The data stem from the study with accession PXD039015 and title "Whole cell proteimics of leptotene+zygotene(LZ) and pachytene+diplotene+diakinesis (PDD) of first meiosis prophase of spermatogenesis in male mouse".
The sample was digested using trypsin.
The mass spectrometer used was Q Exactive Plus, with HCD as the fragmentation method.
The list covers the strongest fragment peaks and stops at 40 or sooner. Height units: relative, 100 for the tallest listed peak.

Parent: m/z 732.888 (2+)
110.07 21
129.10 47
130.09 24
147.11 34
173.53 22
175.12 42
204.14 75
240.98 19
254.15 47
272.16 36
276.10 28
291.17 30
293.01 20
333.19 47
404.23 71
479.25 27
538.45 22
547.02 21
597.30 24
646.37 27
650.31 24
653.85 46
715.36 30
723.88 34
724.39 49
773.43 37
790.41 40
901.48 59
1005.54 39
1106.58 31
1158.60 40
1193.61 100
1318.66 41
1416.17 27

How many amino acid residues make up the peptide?
A total of 15 residues.

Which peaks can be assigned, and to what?
ion	m/z
y1	147.11
y2	204.14
y3	291.17
y5	479.25
y10	1005.54
y11	1106.58
y12	1193.61
y12++	597.30
y13++	653.85
b3	272.16
b8	790.41
b14	1318.66
y1-H2O	129.10
y1-NH3	130.09
y9-NH3	901.48
b3-H2O	254.15
parent-H2O++	723.88
parent-H2O++ isotope	724.39

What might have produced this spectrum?
1. GTISTSSRPVSTSGK, probability 0.99

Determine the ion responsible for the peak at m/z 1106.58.
Peak m/z 1106.58 -> y11: the last 11 residues (TSSRPVSTSGK), charge 1+.

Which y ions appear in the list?
y1, y2, y3, y5, y10, y11, y12 and y13.

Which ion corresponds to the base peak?
The signal at m/z 1193.61 corresponds to y12, namely the last 12 residues (STSSRPVSTSGK), charge 1+.

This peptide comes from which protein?
E3 ubiquitin-protein ligase MYCBP2 (Mycbp2, Q7TPH6), residues 2789 to 2803.